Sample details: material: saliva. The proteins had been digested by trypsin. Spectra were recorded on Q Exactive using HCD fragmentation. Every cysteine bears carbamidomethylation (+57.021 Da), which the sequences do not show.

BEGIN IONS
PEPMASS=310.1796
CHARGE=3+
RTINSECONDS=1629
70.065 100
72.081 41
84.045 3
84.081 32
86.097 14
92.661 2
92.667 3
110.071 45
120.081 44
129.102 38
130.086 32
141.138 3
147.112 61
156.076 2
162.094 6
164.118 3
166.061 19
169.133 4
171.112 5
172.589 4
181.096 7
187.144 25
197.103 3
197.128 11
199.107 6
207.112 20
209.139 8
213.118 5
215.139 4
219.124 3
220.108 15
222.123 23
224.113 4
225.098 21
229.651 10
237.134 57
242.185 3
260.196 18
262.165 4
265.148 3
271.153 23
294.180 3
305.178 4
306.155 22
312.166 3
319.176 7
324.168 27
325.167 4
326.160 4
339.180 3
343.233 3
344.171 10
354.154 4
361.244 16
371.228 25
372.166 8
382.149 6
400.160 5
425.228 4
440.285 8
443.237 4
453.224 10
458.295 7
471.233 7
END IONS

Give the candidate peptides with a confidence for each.
1. VHSFPTLK | 99%

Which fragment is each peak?
70.065  immonium P
72.081  immonium V
84.081  immonium K-NH3
86.097  immonium L/I
110.071  immonium H
120.081  immonium F
129.102  y1-H2O
130.086  y1-NH3
147.112  y1
171.112  int(PT-CO)
181.096  int(PT-H2O)
187.144  int(TL-CO)
197.103  int(HS-CO)
197.128  int(TL-H2O)
199.107  int(PT)
209.139  a2
215.139  int(TL)
219.124  b2-H2O
225.098  int(HS)
229.651  y4 2+
237.134  b2
242.185  y2-H2O
260.196  y2
294.180  y5-H2O 2+
306.155  b3-H2O
324.168  b3
343.233  y3-H2O
354.154  int(HSF-H2O)
361.244  y3
372.166  int(HSF)
440.285  y4-H2O
443.237  a4
453.224  b4-H2O
458.295  y4
471.233  b4

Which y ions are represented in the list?
y1, y2, y3 and y4.

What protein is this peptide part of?
Protein disulfide-isomerase (P4HB, P07237), residues 437 to 444.